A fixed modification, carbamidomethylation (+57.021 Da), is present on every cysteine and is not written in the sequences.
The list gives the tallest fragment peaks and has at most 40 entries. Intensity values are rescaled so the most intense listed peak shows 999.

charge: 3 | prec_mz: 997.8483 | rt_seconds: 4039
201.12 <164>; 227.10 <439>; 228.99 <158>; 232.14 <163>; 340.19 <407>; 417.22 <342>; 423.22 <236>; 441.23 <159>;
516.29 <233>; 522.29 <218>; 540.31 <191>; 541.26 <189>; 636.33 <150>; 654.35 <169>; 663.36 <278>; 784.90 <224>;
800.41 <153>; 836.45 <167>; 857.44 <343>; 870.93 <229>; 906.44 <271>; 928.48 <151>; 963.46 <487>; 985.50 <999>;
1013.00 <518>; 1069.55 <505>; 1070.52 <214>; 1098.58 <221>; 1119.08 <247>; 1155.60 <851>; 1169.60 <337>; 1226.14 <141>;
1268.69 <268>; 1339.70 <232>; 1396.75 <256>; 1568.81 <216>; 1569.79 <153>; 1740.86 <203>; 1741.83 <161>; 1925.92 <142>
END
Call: unknown

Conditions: Sample conditions: organism: Metallosphaera javensis; material: whole cells; treatment: none (host monoculture). Digestion enzyme: trypsin. The measurements used Orbitrap Exploris 480 as the mass spectrometer and HCD for fragmentation.